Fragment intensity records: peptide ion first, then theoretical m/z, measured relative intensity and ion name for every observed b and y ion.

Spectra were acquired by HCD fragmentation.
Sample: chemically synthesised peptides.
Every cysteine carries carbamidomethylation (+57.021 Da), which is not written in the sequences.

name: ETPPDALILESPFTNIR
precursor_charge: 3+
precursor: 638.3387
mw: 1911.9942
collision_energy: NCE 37
masses: [175.12, 288.20, 374.21, 402.25, 503.29, 650.36, 724.35, 747.41, 834.45, 963.49, 1076.57]
heights: [392, 68, 326, 75, 294, 421, 184, 999, 520, 444, 264]
ann: ["y1", "y2", "y6++", "y3", "y4", "y5", "b7", "y6", "y7", "y8", "y9"]

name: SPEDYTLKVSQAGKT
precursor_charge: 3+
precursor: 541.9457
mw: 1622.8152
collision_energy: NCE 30
masses: [120.07, 185.09, 248.16, 252.64, 296.16, 305.18, 314.13, 345.69, 376.22, 409.74, 429.16, 466.28, 467.73, 504.28, 516.81, 560.78, 591.31, 592.22, 598.34, 624.81, 655.85, 660.33, 688.84, 690.38, 693.27, 720.37, 752.89, 768.90, 806.36, 818.47, 931.56, 934.45, 1032.60, 1033.52, 1195.67]
heights: [378, 654, 168, 10, 34, 177, 209, 46, 209, 176, 236, 118, 17, 117, 238, 40, 528, 82, 361, 22, 599, 24, 44, 436, 94, 999, 34, 294, 99, 191, 65, 35, 37, 31, 14]
ann: ["y1", "b2", "y2", "y5++", "y6++", "y3", "b3", "y7++", "y4", "y8++", "b4", "y9++", "b8++", "y5", "y10++", "b10++", "y6", "b5", "y11++", "b11++", "y12++", "b12++", "b13++", "y7", "b6", "y13++", "b14++", "y14++", "b7", "y8", "y9", "b8", "y10", "b9", "y11"]

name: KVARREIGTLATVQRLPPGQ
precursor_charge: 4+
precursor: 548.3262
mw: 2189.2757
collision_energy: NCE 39
masses: [147.08, 204.10, 228.17, 299.21, 301.15, 370.73, 398.20, 506.31, 511.29, 560.67, 562.85, 598.37, 630.72, 648.89, 663.07, 667.39, 669.38, 682.08, 698.43, 762.45, 795.45]
heights: [999, 42, 21, 21, 108, 25, 268, 84, 39, 666, 218, 324, 81, 142, 56, 77, 31, 220, 56, 82, 78]
ann: ["y1", "y2", "b2", "b3", "y3", "b6++", "y4", "b9++", "y5", "b15+++", "b10++", "b11++", "b17+++", "b12++", "b18+++", "y6", "y13++", "b19+++", "b13++", "b14++", "y7"]

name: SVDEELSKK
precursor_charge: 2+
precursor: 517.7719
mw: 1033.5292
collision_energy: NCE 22
masses: [147.11, 187.11, 275.21, 302.13, 362.24, 367.21, 424.72, 431.18, 474.26, 475.32, 560.22, 604.37, 673.30, 733.41, 760.34, 848.44, 888.43]
heights: [127, 521, 41, 154, 69, 21, 374, 51, 124, 63, 26, 84, 15, 161, 19, 999, 150]
ann: ["y1", "b2", "y2", "b3", "y3", "y6++", "y7++", "b4", "y8++", "y4", "b5", "y5", "b6", "y6", "b7", "y7", "b8"]

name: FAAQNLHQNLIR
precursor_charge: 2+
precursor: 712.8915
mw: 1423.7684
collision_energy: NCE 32
masses: [175.12, 219.11, 288.20, 290.15, 390.73, 401.29, 418.21, 447.27, 504.29, 512.75, 515.33, 532.25, 568.32, 569.29, 603.84, 639.36, 643.39, 645.34, 780.45, 782.39, 893.53, 910.45, 1007.57, 1024.50, 1135.63, 1137.58, 1206.67, 1250.66, 1277.71]
heights: [390, 531, 142, 159, 120, 149, 85, 35, 113, 16, 259, 68, 106, 10, 576, 250, 557, 121, 999, 82, 357, 44, 475, 32, 192, 44, 153, 30, 20]
ann: ["y1", "b2", "y2", "b3", "y6++", "y3", "b4", "y7++", "y8++", "b9++", "y4", "b5", "y9++", "b10++", "y10++", "y11++", "y5", "b6", "y6", "b7", "y7", "b8", "y8", "b9", "y9", "b10", "y10", "b11", "y11"]

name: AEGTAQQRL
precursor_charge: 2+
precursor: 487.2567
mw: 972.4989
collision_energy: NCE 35
masses: [132.10, 201.09, 258.11, 272.66, 288.20, 308.18, 358.71, 359.16, 387.22, 416.26, 421.71, 430.19, 451.74, 544.32, 558.25, 615.36, 716.40, 773.43, 902.47]
heights: [12, 478, 91, 18, 95, 25, 15, 32, 6, 269, 4, 7, 5, 369, 2, 480, 147, 999, 35]
ann: ["y1", "b2", "b3", "y4++", "y2", "y5++", "y6++", "b4", "y7++", "y3", "b8++", "b5", "y8++", "y4", "b6", "y5", "y6", "y7", "y8"]